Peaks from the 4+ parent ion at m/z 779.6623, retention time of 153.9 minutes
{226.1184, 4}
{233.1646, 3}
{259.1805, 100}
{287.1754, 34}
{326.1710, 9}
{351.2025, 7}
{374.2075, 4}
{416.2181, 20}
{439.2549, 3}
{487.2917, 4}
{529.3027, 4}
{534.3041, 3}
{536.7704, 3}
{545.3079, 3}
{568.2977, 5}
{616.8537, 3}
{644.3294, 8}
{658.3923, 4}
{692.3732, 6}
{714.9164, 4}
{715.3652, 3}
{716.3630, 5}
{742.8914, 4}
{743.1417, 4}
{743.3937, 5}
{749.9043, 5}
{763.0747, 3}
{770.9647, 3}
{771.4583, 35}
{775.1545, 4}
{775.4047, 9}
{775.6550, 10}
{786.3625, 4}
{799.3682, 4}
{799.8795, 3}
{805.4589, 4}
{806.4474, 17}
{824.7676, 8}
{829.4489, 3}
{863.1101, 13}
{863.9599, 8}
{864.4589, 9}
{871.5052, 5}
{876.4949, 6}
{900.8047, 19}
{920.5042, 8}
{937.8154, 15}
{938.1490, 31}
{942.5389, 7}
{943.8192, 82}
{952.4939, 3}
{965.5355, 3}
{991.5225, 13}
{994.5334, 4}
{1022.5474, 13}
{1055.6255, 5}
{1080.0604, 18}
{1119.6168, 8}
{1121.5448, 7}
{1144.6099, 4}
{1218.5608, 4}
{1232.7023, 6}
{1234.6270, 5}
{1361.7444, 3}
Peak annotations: 351.2025 is y3 +GFK | 692.3732 is y6 +NQV | 805.4589 is y7 +L | 876.4949 is y8 +A | 991.5225 is y9 +D | 1119.6168 is y10 +K | 1232.7023 is y11 +L | 616.8537 is y11 2+ | 1361.7444 is y12 +E | 749.9043 is y13 2+ +H | 806.4474 is y14 2+ +L | 863.9599 is y15 2+ +D | 920.5042 is y16 2+ +I | 1022.5474 is y18 2+ +GF | 1080.0604 is y19 2+ +D | 763.0747 is y20 3+ +K | 824.7676 is y22 3+ +AN | 863.1101 is y23 3+ +D | 900.8047 is y24 3+ +L | 943.8192 is y25 3+ +E | 287.1754 is b2 +(+26)-FI | 416.2181 is b3 +E | 529.3027 is b4 +L | 644.3294 is b5 +D | 715.3652 is b6 +A | 536.7704 is b9 2+ +NKD | 259.1805 is a2 | 775.1545 is precursor-H2O 4+ | 775.4047 is precursor-NH3 4+ | 775.6550 is precursor-NH3 4+ isotope | 864.4589 is y15 2+ isotope
Hits:
* (+26)-FIELDANKDGFIDLHELKDALNQVGFK | strong
Precursor mass error: +5.6 ppm
Explained intensity: 69%
Bonds covered: 20 of 26
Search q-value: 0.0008
Source protein: Fimbrin (Fim, O61604)
Protein positions: 23-49
Order taken from the database: F1-I2, G10-F11, N22-V24, G25-K27

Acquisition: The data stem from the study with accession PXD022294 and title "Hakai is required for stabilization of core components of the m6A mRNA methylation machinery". The sample was taken from Drosophila melanogaster. The protease used was trypsin. These are HCD spectra acquired on Q Exactive Plus.